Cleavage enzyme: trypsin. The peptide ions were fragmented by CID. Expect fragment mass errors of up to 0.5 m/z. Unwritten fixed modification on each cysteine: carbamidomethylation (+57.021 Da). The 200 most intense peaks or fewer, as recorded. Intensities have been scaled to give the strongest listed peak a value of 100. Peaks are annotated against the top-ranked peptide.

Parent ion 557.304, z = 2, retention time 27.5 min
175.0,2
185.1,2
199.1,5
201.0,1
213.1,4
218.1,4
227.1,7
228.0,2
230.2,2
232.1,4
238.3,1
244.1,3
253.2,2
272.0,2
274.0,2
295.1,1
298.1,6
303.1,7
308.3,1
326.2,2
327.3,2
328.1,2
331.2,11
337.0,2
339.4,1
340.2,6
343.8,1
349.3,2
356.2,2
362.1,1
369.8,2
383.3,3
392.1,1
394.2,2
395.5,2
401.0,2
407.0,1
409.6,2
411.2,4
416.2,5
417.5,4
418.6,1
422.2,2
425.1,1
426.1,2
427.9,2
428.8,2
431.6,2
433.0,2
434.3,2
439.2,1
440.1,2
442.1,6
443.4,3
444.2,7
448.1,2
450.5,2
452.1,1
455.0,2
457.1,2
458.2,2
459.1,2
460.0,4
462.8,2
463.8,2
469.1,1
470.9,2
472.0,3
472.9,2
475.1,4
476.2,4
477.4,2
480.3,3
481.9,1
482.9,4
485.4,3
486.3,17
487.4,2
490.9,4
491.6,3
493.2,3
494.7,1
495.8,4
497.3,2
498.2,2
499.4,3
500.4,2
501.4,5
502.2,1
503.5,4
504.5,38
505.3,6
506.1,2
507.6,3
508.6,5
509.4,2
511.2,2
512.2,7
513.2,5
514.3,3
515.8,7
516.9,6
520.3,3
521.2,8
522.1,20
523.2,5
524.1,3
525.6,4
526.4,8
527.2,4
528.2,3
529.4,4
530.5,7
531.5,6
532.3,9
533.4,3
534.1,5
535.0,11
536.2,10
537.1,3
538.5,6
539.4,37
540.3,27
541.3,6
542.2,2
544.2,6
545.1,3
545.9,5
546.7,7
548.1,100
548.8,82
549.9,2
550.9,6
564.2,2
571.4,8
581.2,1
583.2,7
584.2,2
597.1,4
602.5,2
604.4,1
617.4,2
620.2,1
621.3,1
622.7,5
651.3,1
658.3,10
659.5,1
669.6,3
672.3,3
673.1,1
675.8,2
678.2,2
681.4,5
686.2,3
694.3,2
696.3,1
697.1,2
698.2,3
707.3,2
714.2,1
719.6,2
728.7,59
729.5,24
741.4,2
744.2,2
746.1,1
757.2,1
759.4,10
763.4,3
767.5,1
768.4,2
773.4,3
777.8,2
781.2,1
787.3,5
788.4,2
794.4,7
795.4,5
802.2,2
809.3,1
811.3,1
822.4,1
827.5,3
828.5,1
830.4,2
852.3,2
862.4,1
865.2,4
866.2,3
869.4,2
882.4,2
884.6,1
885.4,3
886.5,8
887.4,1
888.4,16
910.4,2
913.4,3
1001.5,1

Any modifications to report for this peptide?
None.

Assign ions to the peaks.
232.1 y2, 303.1 y3, 327.3 b3, 416.2 y4, 548.1 parent-H2O++, 681.4 b6-NH3, 886.5 y8, 887.4 y8 isotope

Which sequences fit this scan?
QVVDQQLAGR
Reliability: 99%
Not ruled out: n/a